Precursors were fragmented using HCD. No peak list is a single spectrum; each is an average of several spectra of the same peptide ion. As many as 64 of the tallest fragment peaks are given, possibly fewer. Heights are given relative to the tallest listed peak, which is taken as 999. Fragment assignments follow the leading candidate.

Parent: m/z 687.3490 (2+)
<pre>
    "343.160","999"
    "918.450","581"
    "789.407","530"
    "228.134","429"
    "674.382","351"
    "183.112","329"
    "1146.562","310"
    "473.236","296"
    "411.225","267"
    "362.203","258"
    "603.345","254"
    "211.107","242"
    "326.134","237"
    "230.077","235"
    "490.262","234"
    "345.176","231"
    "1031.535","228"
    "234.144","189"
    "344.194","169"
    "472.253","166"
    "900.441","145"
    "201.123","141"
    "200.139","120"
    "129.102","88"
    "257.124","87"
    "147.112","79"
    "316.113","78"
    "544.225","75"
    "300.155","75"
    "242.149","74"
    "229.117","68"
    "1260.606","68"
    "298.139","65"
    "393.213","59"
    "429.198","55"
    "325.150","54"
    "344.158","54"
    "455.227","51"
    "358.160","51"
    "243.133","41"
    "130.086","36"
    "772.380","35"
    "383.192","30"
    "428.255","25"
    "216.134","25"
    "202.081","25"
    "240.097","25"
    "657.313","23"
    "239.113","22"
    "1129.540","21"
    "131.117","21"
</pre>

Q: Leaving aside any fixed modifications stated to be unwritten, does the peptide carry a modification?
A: Modifications to report: none.

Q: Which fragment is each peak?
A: y1-H2O = 129.102; y1-NH3 = 130.086; y1 = 147.112; a2 = 200.139; internal DL-CO = 201.123; internal ND-CO = 202.081; b2-NH3 = 211.107; y2-H2O = 216.134; b2 = 228.134; internal DL = 229.117; internal ND = 230.077; y2 = 234.144; internal LQ = 242.149; internal LE = 243.133; internal QQ = 257.124; internal DAL = 300.155; internal EDA = 316.113; b3-H2O = 325.150; b3-NH3 = 326.134; b3 = 343.160; internal QQS = 344.158; y3-H2O = 344.194; y3-NH3 = 345.176; internal DLE = 358.160; y3 = 362.203; internal LEDA = 429.198; y4-H2O = 472.253; y4-NH3 = 473.236; y4 = 490.262; y5 = 603.345; y6 = 674.382; y7-NH3 = 772.380; y7 = 789.407; y8-H2O = 900.441; y8 = 918.450; y9 = 1031.535; y10-NH3 = 1129.540; y10 = 1146.562; y11 = 1260.606

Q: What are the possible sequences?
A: LNDLEDALQQSK
Confidence in the match: 0.99